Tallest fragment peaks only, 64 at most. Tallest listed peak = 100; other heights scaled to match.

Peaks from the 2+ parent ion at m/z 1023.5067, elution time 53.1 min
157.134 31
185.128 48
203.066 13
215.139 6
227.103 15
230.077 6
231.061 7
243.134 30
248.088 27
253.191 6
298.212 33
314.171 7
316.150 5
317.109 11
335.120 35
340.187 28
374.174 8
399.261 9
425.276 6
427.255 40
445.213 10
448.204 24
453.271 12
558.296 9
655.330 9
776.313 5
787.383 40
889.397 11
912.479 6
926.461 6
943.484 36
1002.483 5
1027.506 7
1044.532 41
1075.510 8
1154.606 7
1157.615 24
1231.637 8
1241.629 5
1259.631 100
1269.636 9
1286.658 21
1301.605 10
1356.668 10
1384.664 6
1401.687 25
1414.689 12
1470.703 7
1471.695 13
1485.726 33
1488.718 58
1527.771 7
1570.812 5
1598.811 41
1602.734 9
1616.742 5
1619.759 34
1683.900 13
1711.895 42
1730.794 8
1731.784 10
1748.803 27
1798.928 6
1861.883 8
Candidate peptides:
* AIIEMSDELTRPEIISDN (firm, 99%)
Intensity explained: 91% | Bonds covered: 14 of 17 | Order taken from the database: A1-I2, P12-E13, D17-N18
Interpreted peaks: 248.088 = y2 | 335.120 = y3 | 448.204 = y4 | 787.383 = y7 | 943.484 = y8 | 1044.532 = y9 | 1157.615 = y10 | 1286.658 = y11 | 1401.687 = y12 | 1488.718 = y13 | 1619.759 = y14 | 1748.803 = y15 | 1861.883 = y16 | 185.128 = b2 | 298.212 = b3 | 427.255 = b4 | 558.296 = b5 | 889.397 = b8 | 1002.483 = b9 | 1259.631 = b11 | 1485.726 = b13 | 1598.811 = b14 | 1711.895 = b15 | 1798.928 = b16 | 230.077 = y2-H2O | 231.061 = y2-NH3 | 317.109 = y3-H2O | 926.461 = y8-NH3 | 1027.506 = y9-NH3 | 1269.636 = y11-NH3 | 1384.664 = y12-NH3 | 1470.703 = y13-H2O | 1471.695 = y13-NH3 | 1602.734 = y14-NH3 | 1730.794 = y15-H2O | 1731.784 = y15-NH3 | 1241.629 = b11-H2O | 157.134 = a2 | 399.261 = a4 | 1231.637 = a11 | 1570.812 = a14 | 1683.900 = a15 | 203.066 = int(SD) | 215.139 = int(LT) | 227.103 = int(PE) | 243.134 = int(IE) | 316.150 = int(ISD) | 340.187 = int(PEI) | 374.174 = int(IEM) | 453.271 = int(PEII) | 655.330 = int(PEIISD)

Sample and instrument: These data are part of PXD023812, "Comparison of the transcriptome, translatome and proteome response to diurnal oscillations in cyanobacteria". Material from Synechocystis sp. PCC 6803 substr. GT-I was analysed. Sample details: strain: PCC 6803 substrain GT-I; material: cells; medium: BG-11; setting: turbidostat photobioreactor, artificial day-night light regime, 7% CO2. For digestion, trypsin was used. Which instrument and fragmentation? Q Exactive HF and HCD.